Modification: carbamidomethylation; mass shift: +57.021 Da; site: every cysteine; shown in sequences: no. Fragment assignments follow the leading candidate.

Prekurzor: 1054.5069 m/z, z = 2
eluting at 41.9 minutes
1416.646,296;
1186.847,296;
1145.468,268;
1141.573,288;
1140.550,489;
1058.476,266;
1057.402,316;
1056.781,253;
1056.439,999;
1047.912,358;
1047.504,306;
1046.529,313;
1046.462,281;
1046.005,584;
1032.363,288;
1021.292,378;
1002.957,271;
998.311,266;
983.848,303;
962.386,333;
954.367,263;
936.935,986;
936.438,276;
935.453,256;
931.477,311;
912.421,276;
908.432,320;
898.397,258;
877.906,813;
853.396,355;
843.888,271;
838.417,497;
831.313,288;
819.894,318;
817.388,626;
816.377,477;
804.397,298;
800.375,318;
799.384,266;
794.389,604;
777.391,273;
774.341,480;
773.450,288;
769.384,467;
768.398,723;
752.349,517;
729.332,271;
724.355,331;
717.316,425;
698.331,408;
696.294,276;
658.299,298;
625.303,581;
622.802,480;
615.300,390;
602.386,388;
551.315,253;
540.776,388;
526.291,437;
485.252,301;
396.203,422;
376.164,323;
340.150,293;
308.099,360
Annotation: 794.389 y9+; 1046.005 prec-NH3++; 1140.550 b14+; 816.377 b10+; 717.316 b9+; 912.421 b12-H2O+
Suggested sequence: ASASGSGAQVGGPISSGSSASSVTV (60%)
Measured neutral mass: 2106.999 Da

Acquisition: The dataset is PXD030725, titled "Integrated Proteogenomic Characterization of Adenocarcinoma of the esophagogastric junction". Sample from Homo sapiens. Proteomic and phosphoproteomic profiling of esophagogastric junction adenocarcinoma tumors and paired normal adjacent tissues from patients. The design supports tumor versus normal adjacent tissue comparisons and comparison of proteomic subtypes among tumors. Sample conditions: material: esophagogastric junction tissue. Protease: trypsin. MS/MS acquired on autoflex.